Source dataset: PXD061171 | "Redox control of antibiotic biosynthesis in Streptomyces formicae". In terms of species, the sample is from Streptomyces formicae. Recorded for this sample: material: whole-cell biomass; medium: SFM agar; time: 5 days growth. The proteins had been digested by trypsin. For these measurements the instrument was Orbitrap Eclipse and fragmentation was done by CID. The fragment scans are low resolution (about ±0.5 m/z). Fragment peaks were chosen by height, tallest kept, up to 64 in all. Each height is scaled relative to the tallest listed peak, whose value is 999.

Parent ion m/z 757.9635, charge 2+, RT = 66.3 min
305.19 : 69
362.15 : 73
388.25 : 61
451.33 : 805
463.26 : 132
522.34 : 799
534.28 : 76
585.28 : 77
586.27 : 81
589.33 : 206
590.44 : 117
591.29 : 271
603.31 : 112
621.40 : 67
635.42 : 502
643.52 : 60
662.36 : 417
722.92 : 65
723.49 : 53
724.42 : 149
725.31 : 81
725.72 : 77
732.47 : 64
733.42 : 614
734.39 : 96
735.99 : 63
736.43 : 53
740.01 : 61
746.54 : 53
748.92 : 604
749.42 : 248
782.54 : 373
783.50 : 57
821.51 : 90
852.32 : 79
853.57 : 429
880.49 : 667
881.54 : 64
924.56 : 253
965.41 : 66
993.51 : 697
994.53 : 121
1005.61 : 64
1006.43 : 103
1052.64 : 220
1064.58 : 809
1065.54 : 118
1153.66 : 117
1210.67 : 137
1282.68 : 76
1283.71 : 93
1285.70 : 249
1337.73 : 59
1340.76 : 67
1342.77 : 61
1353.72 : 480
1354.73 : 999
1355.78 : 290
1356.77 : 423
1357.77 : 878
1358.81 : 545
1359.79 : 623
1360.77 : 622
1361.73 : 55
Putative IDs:
- (+304.21)-GTQAAFLAK(+304.21) [near certain, 99%]
Theoretical neutral mass: 1513.9114 Da; Mass error: +0.7 ppm; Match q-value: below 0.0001; Source protein: Adenylate kinase (adk, A0ABY3WJ06); Residues: 14-22; Observed mass: 1513.912 Da; Residues whose order the peaks leave open: none
Annotation: 1064.58 -> b8 | 451.33 -> y1 | 522.34 -> y2 | 993.51 -> b7 | 880.49 -> b6 | 733.42 -> b5 | 748.92 -> parent-H2O²⁺ | 635.42 -> y3 | 853.57 -> y5 | 662.36 -> b4 | 782.54 -> y4 | 591.29 -> b3 | 924.56 -> y6 | 1052.64 -> y7 | 463.26 -> b2 | 994.53 -> b7 isotope | 1065.54 -> b8 isotope | 1153.66 -> y8 | 734.39 -> b5 isotope | 362.15 -> b1 | 881.54 -> b6 isotope | 783.50 -> y4 isotope